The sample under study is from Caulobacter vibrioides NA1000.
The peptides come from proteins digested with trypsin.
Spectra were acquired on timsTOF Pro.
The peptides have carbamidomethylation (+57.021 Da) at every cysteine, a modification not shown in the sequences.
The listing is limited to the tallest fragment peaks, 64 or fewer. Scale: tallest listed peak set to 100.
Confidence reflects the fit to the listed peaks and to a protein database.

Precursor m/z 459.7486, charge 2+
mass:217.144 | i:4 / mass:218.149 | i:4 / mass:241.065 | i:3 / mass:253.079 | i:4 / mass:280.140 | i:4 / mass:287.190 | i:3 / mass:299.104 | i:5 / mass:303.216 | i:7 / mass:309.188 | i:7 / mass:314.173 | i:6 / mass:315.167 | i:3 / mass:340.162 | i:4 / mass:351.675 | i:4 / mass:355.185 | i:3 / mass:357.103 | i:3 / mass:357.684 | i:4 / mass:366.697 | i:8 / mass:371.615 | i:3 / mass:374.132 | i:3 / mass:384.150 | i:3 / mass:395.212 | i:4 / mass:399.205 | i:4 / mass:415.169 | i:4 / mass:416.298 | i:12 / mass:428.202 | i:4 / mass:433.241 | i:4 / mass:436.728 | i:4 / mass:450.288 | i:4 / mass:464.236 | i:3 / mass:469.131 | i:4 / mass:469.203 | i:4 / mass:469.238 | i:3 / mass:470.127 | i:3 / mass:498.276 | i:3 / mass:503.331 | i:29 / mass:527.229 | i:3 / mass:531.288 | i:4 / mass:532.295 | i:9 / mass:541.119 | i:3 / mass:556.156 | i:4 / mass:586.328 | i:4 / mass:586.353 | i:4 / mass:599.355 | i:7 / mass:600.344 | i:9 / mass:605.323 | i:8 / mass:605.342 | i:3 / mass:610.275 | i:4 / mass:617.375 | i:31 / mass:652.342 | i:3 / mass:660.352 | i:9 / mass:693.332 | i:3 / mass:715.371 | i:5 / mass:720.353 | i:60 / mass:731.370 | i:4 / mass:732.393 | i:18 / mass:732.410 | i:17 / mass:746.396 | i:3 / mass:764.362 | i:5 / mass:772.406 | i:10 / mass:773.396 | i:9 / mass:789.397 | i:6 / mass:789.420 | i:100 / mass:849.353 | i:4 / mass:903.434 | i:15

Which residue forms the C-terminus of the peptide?
Lysine, symbol K.

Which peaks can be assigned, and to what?
y2+ +AK at 218.149, y4+ +TN at 433.241, y6+ +TA at 605.323, y7+ +D at 720.353, b3+ +VVD at 314.173, y3-NH3+ at 315.167, y7-H2O++ at 351.675

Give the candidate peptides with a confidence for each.
VVDTATNAK
Certainty: almost certain
Other candidates: none found
Probable co-eluting peptide: MGDNSIKR [z=2] - y2+ at 303.216, y3+ at 416.298, y4+ at 503.331, y5+ at 617.375, y7+ at 789.420